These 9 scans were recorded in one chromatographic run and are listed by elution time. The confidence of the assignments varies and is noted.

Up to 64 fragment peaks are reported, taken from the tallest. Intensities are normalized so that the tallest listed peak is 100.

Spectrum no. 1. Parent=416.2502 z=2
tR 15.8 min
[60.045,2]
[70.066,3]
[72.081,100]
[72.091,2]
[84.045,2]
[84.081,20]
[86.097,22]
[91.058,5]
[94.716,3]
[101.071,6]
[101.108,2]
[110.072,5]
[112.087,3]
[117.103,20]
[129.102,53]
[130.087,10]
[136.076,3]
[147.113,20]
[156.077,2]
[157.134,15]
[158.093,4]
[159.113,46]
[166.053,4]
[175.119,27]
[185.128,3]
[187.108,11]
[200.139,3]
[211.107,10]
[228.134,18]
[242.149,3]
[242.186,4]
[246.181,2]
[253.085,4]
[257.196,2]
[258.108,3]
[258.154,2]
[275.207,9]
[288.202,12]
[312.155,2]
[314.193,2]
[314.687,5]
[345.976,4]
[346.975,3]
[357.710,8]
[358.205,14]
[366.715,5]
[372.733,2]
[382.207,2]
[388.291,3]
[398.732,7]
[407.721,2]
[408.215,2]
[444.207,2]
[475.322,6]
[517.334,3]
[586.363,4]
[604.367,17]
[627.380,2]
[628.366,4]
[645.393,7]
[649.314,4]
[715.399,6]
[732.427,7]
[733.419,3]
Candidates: {"VQESLKK": "99%"}
Elemental formula: C36H66N10O12; Precursor neutral mass: 830.486 Da; Order taken from the database: none
Fragment assignments: 72.081 -> imm. V | 129.102 -> y1-H2O | 86.097 -> imm. L/I | 84.081 -> imm. K-NH3 | 147.113 -> y1 | 228.134 -> b2 | 604.367 -> y5 | 358.205 -> y6-NH3(2+) | 211.107 -> b2-NH3 | 130.087 -> y1-NH3 | 275.207 -> y2 | 357.710 -> y6-H2O(2+) | 732.427 -> y6 | 715.399 -> y6-NH3 | 101.071 -> imm. Q | 475.322 -> y4 | 366.715 -> y6(2+) | 242.186 -> int LK | 258.108 -> int QE | 200.139 -> a2 | 388.291 -> y3 | 84.045 -> imm. E-H2O | 257.196 -> y2-H2O | 101.108 -> imm. K | 444.207 -> b4 | 60.045 -> imm. S

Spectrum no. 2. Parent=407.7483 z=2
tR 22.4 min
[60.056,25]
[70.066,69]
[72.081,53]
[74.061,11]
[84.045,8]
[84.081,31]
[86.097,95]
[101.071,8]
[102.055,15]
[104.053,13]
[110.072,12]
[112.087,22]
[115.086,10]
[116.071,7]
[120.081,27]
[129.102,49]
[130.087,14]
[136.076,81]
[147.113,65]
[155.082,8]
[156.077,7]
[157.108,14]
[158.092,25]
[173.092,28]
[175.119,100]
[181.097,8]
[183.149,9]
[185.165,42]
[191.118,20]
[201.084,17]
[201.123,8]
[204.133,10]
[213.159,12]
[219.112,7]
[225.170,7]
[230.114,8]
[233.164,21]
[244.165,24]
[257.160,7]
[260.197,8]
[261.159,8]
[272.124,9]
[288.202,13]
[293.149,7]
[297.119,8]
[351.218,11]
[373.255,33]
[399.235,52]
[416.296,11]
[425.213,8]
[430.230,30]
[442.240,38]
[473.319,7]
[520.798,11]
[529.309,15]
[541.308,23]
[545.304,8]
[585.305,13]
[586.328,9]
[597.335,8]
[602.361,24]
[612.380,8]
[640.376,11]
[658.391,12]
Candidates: {"RIGDVVR": "70%", "RLGDVVR": "25%"}
Precursor neutral mass: 813.482 Da
Fragment assignments under the best match: 175.119 -> y1 | 86.097 -> imm. L/I | 72.081 -> imm. V | 399.235 -> precursor-NH3(2+) | 442.240 -> b4 | 373.255 -> y3 | 158.092 -> y1-NH3 | 541.308 -> b5 | 112.087 -> imm. R-NH3 | 157.108 -> y1-H2O | 658.391 -> y6 | 640.376 -> b6 | 272.124 -> int GDV | 425.213 -> b4-NH3 | 545.304 -> y5 | 612.380 -> a6 | 257.160 -> y2-NH3

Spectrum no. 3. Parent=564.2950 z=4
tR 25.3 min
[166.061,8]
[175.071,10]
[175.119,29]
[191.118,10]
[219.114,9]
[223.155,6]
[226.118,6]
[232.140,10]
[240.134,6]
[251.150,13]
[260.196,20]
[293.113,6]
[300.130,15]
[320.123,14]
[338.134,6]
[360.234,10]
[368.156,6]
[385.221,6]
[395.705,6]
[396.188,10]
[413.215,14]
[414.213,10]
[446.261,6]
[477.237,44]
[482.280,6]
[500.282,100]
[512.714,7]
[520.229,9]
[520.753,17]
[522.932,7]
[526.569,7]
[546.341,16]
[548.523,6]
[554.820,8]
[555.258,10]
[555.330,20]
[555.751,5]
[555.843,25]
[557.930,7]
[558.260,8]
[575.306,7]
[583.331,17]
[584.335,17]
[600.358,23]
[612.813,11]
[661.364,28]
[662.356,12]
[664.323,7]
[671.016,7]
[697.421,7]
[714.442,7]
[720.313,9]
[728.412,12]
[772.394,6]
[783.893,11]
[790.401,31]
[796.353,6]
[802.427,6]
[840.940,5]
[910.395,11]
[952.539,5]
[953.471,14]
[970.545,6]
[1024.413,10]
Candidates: {"DKHLKEHQAHVENLEADIK": "90%"}
Elemental formula: C97H156N30O32; Source protein: Golgin subfamily A member 4 (GOLGA4, Q13439); Precursor neutral mass: 2253.151 Da; Order taken from the database: D1-K2, H3-H10, A16-D17, I18-K19
Fragment assignments: 477.237 -> b4-NH3 | 260.196 -> y2 | 662.356 -> b11(2+) | 783.893 -> b13(2+) | 612.813 -> b10(2+) | 671.016 -> y17(3+) | 522.932 -> b13(3+) | 575.306 -> y5 | 802.427 -> y7 | 226.118 -> b2-H2O | 446.261 -> y4

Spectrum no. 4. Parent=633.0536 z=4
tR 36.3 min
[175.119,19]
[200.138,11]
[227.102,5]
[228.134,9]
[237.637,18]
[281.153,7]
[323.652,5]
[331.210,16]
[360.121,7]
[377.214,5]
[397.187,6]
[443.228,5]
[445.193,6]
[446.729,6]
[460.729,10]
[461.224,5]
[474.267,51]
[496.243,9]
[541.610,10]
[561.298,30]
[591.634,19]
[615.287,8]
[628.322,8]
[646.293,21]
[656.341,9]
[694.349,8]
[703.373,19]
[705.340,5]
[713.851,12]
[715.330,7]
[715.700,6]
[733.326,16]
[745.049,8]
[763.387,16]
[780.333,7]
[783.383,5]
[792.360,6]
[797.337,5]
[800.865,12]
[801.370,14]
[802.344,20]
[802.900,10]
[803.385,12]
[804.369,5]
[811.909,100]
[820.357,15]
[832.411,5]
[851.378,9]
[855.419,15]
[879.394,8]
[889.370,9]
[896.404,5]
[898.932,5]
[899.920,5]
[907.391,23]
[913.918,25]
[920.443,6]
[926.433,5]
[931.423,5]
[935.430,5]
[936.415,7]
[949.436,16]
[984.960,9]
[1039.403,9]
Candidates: {"TRSWDSSSPVDRPEPEAASPTTR": "99%"}
Elemental formula: C105H165N33O40; Source protein: Zinc finger C3HC-type protein 1 (ZC3HC1, Q86WB0); Precursor neutral mass: 2528.185 Da; Order taken from the database: T1-D5, R12-E14
Fragment assignments: 811.909 -> y15(2+) | 474.267 -> y4 | 561.298 -> y5 | 913.918 -> b16(2+) | 907.391 -> b8 | 646.293 -> b5 | 802.344 -> b7-H2O | 175.119 -> y1 | 703.373 -> y7 | 237.637 -> y4(2+) | 733.326 -> b6 | 949.436 -> b17(2+) | 763.387 -> y14(2+) | 855.419 -> y16(2+) | 820.357 -> b7 | 801.370 -> b14(2+) isotope | 713.851 -> y13(2+) | 800.865 -> b14(2+) | 541.610 -> y15(3+) | 802.900 -> y15-H2O(2+) | 656.341 -> y12(2+) | 984.960 -> b18(2+) | 879.394 -> a8 | 694.349 -> int PVDRPE | 281.153 -> y5(2+) | 792.360 -> b14-NH3(2+) | 445.193 -> b8-H2O(2+) | 705.340 -> y13-NH3(2+) | 323.652 -> b5(2+) | 227.102 -> int PE | 377.214 -> y3 | 832.411 -> y8

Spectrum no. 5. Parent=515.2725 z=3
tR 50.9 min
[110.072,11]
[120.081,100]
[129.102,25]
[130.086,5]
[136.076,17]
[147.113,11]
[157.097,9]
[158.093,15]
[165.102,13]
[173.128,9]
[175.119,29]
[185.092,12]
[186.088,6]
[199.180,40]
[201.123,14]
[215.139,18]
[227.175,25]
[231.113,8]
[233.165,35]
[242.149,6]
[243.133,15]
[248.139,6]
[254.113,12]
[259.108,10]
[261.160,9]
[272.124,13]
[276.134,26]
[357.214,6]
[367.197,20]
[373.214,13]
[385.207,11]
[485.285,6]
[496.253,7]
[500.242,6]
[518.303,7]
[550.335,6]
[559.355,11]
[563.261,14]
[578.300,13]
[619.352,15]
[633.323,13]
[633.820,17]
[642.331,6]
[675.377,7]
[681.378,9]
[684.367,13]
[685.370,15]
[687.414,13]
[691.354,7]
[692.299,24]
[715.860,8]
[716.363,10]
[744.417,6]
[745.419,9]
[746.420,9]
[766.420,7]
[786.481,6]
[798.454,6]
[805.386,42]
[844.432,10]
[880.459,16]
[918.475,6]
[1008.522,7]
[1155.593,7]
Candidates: {"IFQFQNFTNTRK": "99%"}
Elemental formula: C71H106N20O19; Source protein: Pre-rRNA-processing protein TSR1 homolog (TSR1, Q2NL82); Precursor neutral mass: 1542.796 Da; Order taken from the database: N9-R11
Fragment assignments: 120.081 -> imm. F | 233.165 -> a2 | 129.102 -> y1-H2O | 633.820 -> y10-NH3(2+) | 880.459 -> y7 | 619.352 -> y5 | 578.300 -> y9(2+) | 633.323 -> y10-H2O(2+) | 147.113 -> y1 | 716.363 -> y11(2+) isotope | 261.160 -> b2 | 715.860 -> y11(2+) | 766.420 -> y6 | 1155.593 -> y9 | 1008.522 -> y8 | 518.303 -> y4 | 496.253 -> y8-NH3(2+) | 642.331 -> y10(2+) | 130.086 -> y1-NH3

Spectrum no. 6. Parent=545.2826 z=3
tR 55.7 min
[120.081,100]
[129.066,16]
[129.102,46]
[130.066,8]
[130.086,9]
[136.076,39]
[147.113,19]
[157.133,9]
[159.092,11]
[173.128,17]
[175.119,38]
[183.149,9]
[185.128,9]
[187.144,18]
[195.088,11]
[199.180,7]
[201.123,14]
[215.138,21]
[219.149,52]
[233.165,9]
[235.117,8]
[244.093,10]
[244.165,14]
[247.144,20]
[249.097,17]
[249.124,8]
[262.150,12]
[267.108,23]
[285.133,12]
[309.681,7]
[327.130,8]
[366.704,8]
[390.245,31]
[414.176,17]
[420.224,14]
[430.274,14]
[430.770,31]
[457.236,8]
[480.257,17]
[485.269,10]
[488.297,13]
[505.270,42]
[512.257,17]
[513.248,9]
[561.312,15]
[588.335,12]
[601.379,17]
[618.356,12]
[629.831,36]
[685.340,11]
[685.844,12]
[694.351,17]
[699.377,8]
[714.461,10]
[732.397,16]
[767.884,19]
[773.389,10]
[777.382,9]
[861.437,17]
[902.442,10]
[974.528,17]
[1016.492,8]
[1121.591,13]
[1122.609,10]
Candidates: {"VFEHFLENLDKSR": "99%"}
Elemental formula: C74H112N20O22; Source protein: DNA primase small subunit (PRIM1, P49642); Precursor neutral mass: 1632.826 Da; Order taken from the database: none
Fragment assignments: 120.081 -> imm. F | 219.149 -> a2 | 505.270 -> y4 | 175.119 -> y1 | 629.831 -> y10(2+) | 390.245 -> y3 | 267.108 -> int EH | 247.144 -> b2 | 767.884 -> y12(2+) | 414.176 -> int FEH | 694.351 -> y11(2+) | 512.257 -> y12(3+) | 249.097 -> int EH-H2O | 861.437 -> y7 | 974.528 -> y8 | 732.397 -> y6 | 420.224 -> y10(3+) | 1121.591 -> y9 | 618.356 -> y5 | 685.844 -> y11-NH3(2+) | 285.133 -> int HF | 262.150 -> y2 | 685.340 -> y11-H2O(2+) | 773.389 -> b6 | 244.093 -> int EN | 902.442 -> b7 | 513.248 -> b4 | 1016.492 -> b8 | 366.704 -> y6(2+) | 309.681 -> y5(2+)

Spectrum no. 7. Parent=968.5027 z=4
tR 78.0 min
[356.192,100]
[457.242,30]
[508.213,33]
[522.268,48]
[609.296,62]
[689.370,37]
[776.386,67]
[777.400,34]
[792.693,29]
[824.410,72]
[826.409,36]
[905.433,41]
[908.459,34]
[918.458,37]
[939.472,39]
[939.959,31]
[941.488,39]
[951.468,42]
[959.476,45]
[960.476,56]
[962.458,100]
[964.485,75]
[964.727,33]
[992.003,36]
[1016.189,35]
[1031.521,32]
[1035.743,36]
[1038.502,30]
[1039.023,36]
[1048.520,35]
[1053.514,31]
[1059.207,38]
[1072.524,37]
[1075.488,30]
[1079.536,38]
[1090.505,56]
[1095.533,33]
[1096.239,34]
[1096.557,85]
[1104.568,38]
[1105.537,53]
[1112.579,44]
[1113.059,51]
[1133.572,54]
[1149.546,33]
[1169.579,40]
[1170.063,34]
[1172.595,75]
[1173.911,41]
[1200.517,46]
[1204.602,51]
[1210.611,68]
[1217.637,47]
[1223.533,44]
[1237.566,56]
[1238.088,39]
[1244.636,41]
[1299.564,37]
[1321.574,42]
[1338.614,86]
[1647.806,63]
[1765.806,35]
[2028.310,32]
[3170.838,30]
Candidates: {"NQITQLESLKQLHEFAITEPLVTFQGETENREK": "90%"}
Elemental formula: C170H272N46O57; Source protein: Centrosomal protein of 55 kDa (CEP55, Q53EZ4); Precursor neutral mass: 3869.982 Da; Order taken from the database: N1-I3, L6-L12, E14-F15, A16-I17, T18-E19, P20-L21, T28-K33
Fragment assignments: 356.192 -> b3 | 962.458 -> y8 | 1338.614 -> y11 | 1096.557 -> y19-NH3(2+) | 1172.595 -> y30(3+) | 824.410 -> y14(2+) | 776.386 -> y6 | 1647.806 -> y14 | 1090.505 -> y9 | 1237.566 -> y10 | 1217.637 -> b21(2+) | 1112.579 -> b19(2+) | 1321.574 -> y11-NH3 | 905.433 -> y7 | 1169.579 -> y20(2+) | 1238.088 -> y21(2+) | 939.472 -> y16(2+) | 1096.239 -> y28(3+) | 1031.521 -> y18(2+) | 457.242 -> b4

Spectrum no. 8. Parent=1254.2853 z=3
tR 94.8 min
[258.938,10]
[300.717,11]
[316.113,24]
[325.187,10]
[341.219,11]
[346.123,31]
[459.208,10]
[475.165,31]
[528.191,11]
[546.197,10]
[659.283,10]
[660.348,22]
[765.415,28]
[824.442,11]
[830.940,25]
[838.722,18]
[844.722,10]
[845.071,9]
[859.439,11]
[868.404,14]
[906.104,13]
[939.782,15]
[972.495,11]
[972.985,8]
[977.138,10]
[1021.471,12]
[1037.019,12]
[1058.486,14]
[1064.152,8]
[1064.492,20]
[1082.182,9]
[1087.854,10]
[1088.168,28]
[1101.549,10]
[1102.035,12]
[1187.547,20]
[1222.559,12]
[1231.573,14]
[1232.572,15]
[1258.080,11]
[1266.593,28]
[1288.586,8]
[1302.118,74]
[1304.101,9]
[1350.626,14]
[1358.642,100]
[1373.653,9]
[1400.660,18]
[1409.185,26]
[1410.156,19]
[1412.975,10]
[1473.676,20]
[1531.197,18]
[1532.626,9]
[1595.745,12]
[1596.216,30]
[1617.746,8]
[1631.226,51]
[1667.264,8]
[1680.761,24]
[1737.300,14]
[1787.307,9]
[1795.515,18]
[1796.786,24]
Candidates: {"AALFQHRPPGPFPIMGPEEEGDSAAITEDEAVLVLG": "90%"}
Elemental formula: C168H258N42O54S; Source protein: Phosphorylase b kinase gamma catalytic chain, liver/testis isoform (PHKG2, P15735); Precursor neutral mass: 3759.834 Da; Order taken from the database: A1-R7, P8-F12, P13-I14, P17-E18, G21-D22, S23-A24, V34-G36
Fragment assignments: 1358.642 -> b26(2+) | 1302.118 -> b25(2+) | 1631.226 -> b31(2+) | 346.123 -> int TED | 475.165 -> int TEDE | 765.415 -> b14(2+) | 1266.593 -> b24(2+) | 1409.185 -> b27(2+) | 830.940 -> b15(2+) | 1680.761 -> b32(2+) | 316.113 -> int EEG | 660.348 -> b12(2+) | 1473.676 -> b28(2+) | 1187.547 -> b22(2+) | 1400.660 -> b27-NH3(2+) | 1531.197 -> b29(2+) | 1737.300 -> b33(2+) | 1037.019 -> b19(2+) | 1222.559 -> b23-NH3(2+) | 1595.745 -> b30(2+) | 824.442 -> b7 | 972.495 -> b18(2+) | 1258.080 -> b24-NH3(2+) | 859.439 -> b16(2+) | 1101.549 -> b20(2+) | 459.208 -> int ITED

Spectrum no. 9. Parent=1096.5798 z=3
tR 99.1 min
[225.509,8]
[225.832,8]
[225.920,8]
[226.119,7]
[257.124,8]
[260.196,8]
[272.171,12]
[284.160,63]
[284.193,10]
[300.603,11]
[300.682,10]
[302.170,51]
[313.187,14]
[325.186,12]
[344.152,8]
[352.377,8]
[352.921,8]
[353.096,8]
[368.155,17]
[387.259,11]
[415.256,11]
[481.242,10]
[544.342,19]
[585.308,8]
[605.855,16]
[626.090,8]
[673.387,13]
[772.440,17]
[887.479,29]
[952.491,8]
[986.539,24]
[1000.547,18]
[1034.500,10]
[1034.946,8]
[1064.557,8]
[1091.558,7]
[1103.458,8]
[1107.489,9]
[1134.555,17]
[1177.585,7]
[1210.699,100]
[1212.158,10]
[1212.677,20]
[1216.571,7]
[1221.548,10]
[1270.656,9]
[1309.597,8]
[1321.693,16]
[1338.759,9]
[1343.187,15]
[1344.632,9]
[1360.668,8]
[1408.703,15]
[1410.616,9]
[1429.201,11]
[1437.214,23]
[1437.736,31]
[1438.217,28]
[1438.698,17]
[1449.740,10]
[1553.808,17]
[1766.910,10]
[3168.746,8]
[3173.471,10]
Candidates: {"TSLIGMFDSDVNKLNVSQQPLLDVEGNLIK": "90%"}
Elemental formula: C144H239N37O48S; Source protein: Mismatch repair endonuclease PMS2 (PMS2, P54278); Precursor neutral mass: 3286.718 Da; Order taken from the database: T1-L3, G5-D8, S9-Q18, P20-L22, D23-V24, G26-L28, I29-K30
Fragment assignments: 1210.699 -> y11 | 284.160 -> b3-H2O | 302.170 -> b3 | 887.479 -> y8 | 544.342 -> y5 | 605.855 -> y11(2+) | 673.387 -> y6 | 415.256 -> b4 | 387.259 -> a4 | 1212.158 -> y22(2+) | 1338.759 -> y12 | 260.196 -> y2 | 585.308 -> b6-H2O | 257.124 -> int QQ | 226.119 -> int QP

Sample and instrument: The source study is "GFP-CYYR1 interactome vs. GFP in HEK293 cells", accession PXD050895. The sample comes from Homo sapiens. Sample conditions: strain: HEK293; material: cell lysate; extract: GFP-Trap affinity pull-down. Proteins were subjected to digestion with trypsin. Tandem mass spectra were obtained on Q Exactive HF-X by means of HCD fragmentation.